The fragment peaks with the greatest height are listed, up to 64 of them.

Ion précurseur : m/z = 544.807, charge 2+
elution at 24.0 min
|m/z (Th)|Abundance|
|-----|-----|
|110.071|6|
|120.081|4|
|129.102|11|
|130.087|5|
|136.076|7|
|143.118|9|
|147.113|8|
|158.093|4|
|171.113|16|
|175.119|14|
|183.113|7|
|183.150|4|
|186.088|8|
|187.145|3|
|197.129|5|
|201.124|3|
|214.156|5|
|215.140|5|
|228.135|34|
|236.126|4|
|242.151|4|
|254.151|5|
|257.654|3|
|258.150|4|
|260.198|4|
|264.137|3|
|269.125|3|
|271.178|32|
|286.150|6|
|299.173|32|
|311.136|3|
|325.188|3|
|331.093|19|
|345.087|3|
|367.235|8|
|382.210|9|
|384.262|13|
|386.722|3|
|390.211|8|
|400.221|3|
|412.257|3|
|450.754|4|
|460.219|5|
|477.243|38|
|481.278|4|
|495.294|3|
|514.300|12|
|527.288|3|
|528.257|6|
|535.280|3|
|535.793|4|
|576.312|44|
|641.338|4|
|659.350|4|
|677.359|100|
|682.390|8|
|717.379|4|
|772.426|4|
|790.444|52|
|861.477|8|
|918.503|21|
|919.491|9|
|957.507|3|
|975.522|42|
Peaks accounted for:
y1	175.119
y3	390.211
y4	477.243
y5	576.312
y6	677.359
y7	790.444
y8	861.477
y9	918.503
y10	975.522
b2	171.113
b3	228.135
b4	299.173
b5	412.257
y1-NH3	158.093
y2-NH3	286.150
y4-NH3	460.219
y6-H2O	659.350
y7-H2O	772.426
y7-H2O²⁺	386.722
y9-H2O²⁺	450.754
y10-H2O	957.507
b6-H2O	495.294
a2	143.118
a4	271.178
a5	384.262
TV-H2O internal	183.113
GGA internal	186.088
LT-CO internal	187.145
LT-H2O internal	197.129
TV internal	201.124
LT internal	215.140
GAL internal	242.151
Call: LGGALTVSSQR (confident, 99%)
Mods: none | Elemental formula: C45H81N15O16 | Share of listed intensity explained: 75% | Taxon: Drosophila melanogaster | Order taken from the database: S9-Q10

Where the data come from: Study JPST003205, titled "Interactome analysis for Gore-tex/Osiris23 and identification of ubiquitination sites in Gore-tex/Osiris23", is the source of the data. Species sampled: Drosophila melanogaster. The study asks how the ER protein Gore-tex/Osiris23 (Gox) drives nanopore formation in Drosophila olfactory hair cuticle through ER-phagy and endocytosis. Affinity purification mass spectrometry of tagged Gox expressed in S2 cells was used to find interacting proteins, and a PTM analysis mapped Gox ubiquitination sites. Sample details: strain: Schneider 2 (S2) cells; material: cultured cells; medium: Sf-900II serum-free medium. Digest: trypsin.